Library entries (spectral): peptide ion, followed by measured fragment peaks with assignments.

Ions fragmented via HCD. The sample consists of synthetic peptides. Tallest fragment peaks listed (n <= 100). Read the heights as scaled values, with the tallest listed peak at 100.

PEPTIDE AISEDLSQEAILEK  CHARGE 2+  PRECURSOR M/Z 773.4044
129.102/8 (y1-H2O)
130.086/5 (y1-NH3)
136.076/4
147.113/20 (y1)
157.134/95 (a2)
175.119/6
185.128/50 (b2)
189.087/10 (int(SE-CO))
201.123/5 (int(IS))
217.082/17 (int(SE))
227.176/4 (int(IL))
229.120/4 (int(DL))
231.062/4
242.148/9
243.134/3 (int(LE))
254.150/7 (b3-H2O)
258.145/12 (y2-H2O)
272.160/18 (b3)
276.156/26 (y2)
292.130/9
300.156/6
302.135/5
330.129/34
332.108/37 (int(SED))
345.224/8
383.190/9 (b4-H2O)
389.239/52 (y3)
401.203/7 (b4)
417.200/5
427.184/4
443.212/11
445.191/11 (int(ISED))
498.219/15 (b5-H2O)
499.216/3
502.324/17 (y4)
516.228/22 (b5)
529.263/5
532.223/4
543.277/5
551.773/3
571.274/8
573.366/17 (y5)
574.362/5
584.298/3
601.319/5 (a6)
611.308/8 (b6-H2O)
628.340/5
629.309/11 (b6)
637.827/3 (y11^2)
642.339/5
672.334/7 (y12-H2O^2)
681.342/11 (y12^2)
684.360/4
685.357/14
702.405/22 (y6)
720.397/7
737.884/4 (y13^2)
742.876/5
745.346/4
754.386/26
755.399/14
763.891/5
764.396/14 (precursor-H2O^2)
764.888/16 (precursor-NH3^2)
771.320/3
813.434/7 (y7-NH3)
830.462/26 (y7)
844.401/3 (b8)
860.370/5
861.384/10
867.473/12
886.439/3
899.496/5 (y8-H2O)
900.478/5 (y8-NH3)
917.494/100 (y8)
939.514/6
955.441/4 (b9-H2O)
973.450/11 (b9)
995.522/18
1026.482/4 (b10-H2O)
1030.581/36 (y9)
1044.480/7 (b10)
1047.493/5
1068.505/3
1074.549/3
1086.537/6
1102.536/5
1108.609/3
1128.599/4
1134.535/3
1141.526/5
1145.603/62 (y10)
1157.575/6 (b11)
1215.610/4
1254.620/8
1270.643/3 (b12)
1274.642/21 (y11)
1343.670/5 (y12-H2O)
1344.665/6 (y12-NH3)
1361.679/94 (y12)
P(correct): 0.99